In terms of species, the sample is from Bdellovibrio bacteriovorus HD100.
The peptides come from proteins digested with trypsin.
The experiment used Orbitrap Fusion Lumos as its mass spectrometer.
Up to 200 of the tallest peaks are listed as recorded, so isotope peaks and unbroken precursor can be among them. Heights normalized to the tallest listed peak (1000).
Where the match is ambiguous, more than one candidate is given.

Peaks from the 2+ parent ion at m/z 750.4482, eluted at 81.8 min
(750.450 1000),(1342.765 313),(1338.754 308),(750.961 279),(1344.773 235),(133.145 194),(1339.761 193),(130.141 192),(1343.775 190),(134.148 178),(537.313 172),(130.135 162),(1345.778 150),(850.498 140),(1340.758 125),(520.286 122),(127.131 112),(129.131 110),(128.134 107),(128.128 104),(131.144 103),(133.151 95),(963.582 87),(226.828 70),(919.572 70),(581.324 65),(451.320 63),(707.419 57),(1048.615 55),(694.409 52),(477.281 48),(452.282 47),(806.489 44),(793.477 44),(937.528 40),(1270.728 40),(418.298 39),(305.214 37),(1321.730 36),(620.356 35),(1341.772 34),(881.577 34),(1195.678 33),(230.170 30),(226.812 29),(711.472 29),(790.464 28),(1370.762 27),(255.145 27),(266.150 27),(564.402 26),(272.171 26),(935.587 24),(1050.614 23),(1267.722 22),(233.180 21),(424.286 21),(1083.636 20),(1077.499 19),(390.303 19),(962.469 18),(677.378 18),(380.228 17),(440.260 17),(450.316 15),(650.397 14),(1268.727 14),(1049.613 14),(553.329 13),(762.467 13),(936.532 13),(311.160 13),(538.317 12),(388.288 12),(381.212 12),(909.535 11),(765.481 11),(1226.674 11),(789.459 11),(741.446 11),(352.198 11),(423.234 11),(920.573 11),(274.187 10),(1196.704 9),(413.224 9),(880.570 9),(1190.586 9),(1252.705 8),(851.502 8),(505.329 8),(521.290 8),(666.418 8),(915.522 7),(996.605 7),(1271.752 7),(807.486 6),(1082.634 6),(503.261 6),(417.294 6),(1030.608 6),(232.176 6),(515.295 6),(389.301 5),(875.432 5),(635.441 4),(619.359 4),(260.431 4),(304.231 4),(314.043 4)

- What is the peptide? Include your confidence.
  [+304.2071]-FELVGIPPAPR
Certainty: high, 99%

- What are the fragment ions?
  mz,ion
127.13,reporter
128.13,reporter
128.13,reporter
129.13,reporter
130.14,reporter
130.14,reporter
131.14,reporter
133.15,reporter
133.15,reporter
134.15,reporter
255.15,y2-NH3
266.15,PPA internal
272.17,y2
305.21,tag ion
423.23,y4-NH3
424.29,a1
440.26,y4
452.28,b1
520.29,y5-NH3
521.29,y5-NH3 isotope
537.31,y5
538.32,y5 isotope
553.33,a2
581.32,b2
650.40,y6
666.42,a3
694.41,b3
707.42,y7
741.45,p-H2O 2+
750.45,p 2+
765.48,a4
789.46,y8-NH3
793.48,b4
806.49,y8
807.49,y8 isotope
850.50,b5
851.50,b5 isotope
919.57,y9
920.57,y9 isotope
935.59,a6
963.58,b6
1030.61,y10-H2O
1048.62,y10
1049.61,y10 isotope
Looks chimeric with: [+304.2071]-LSDGLFLK[+304.2071] (2+), giving y1 451.32, b2 505.33, y2 564.40, b3 620.36, b4 677.38, y3 711.47, b5 790.46, y5 881.58, b6 937.53, y6 996.61, b7 1050.61, y7 1083.64